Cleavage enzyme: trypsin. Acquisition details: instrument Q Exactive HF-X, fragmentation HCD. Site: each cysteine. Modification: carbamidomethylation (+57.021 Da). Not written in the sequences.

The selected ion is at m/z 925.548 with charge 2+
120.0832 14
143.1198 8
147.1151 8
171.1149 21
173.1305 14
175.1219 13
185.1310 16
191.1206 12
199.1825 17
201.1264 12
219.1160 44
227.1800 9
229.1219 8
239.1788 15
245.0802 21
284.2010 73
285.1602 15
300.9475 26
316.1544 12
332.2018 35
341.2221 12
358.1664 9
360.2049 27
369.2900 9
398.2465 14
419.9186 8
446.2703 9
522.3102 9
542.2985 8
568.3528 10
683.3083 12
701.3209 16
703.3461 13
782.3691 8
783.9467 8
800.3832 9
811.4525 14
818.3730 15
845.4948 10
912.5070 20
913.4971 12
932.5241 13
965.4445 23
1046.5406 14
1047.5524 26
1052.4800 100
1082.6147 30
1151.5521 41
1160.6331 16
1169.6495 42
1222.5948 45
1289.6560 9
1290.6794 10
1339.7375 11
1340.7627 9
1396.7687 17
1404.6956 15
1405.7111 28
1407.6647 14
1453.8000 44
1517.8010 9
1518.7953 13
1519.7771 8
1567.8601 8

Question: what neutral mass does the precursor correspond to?
Taking the proton mass 1.00728 off the m/z and then multiplying by 2 gives 1849.081 Da.

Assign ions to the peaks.
y1 +R	175.1219
y4 +YLA	522.3102
y7 +AAF	811.4525
y8 +T	912.5070
y10 +GL	1082.6147
y11 +S	1169.6495
y14 +GGL	1396.7687
y15 +G	1453.8000
y16++ +I	783.9467
b2 +VA	171.1149
b3 +I	284.2010
b7	568.3528
a2	143.1198
int(IGGG)	285.1602
int(IIGG)	341.2221
Imm-F	120.0832

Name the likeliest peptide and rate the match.
VAIIGGGLSGLTAAFYLAR
Chance of being right: 99%
Probable co-eluting peptide: SLDEGQAVSFDVEDGQR/2 at m/z 926.44, with b2 201.1264, b3 316.1544, y3 360.2049, b7 701.3209, y6 703.3461, y7 818.3730, y8 965.4445, y9 1052.4800, y10 1151.5521, y11 1222.5948, y13 1407.6647